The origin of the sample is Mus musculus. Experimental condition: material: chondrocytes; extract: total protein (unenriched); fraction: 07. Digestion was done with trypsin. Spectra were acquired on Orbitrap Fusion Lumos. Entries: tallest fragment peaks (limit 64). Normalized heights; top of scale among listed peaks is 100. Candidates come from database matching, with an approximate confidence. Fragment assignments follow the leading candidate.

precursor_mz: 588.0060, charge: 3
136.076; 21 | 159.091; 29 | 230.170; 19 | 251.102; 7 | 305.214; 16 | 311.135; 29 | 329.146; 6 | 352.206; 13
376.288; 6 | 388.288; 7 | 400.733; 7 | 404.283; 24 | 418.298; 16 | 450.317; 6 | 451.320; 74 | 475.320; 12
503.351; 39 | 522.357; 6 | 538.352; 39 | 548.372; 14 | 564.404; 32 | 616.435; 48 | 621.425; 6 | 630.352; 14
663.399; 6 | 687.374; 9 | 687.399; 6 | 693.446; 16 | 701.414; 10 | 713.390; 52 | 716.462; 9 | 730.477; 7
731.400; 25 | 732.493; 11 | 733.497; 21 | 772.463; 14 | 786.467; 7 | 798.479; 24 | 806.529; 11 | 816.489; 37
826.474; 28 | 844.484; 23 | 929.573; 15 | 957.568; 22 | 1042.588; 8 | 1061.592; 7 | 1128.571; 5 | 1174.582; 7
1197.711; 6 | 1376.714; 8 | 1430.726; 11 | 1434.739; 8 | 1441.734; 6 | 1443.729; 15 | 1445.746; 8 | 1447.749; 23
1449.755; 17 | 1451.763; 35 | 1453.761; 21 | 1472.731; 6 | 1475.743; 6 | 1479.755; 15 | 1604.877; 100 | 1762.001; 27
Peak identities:
- y1, 451.320
- y2, 538.352
- y3, 701.414
- b1, 404.283
- b2, 503.351
- b3, 616.435
- b7, 1061.592
- y7-H2O, 1128.571
- a1, 376.288
- prec, 1762.001
- imm. Y, 136.076
- imm. W, 159.091
- whole tag, 305.214
Top candidate: [+304.2071]-VVLWGSDYSK[+304.2071]
Estimated probability: 99%
Modified residues: a TMTpro tag on the N-terminus and a TMTpro tag on K10 | Share of listed intensity explained: 29% | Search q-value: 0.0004 | Neutral mass: 1760.996 Da | Residues whose order the peaks leave open: W4-D7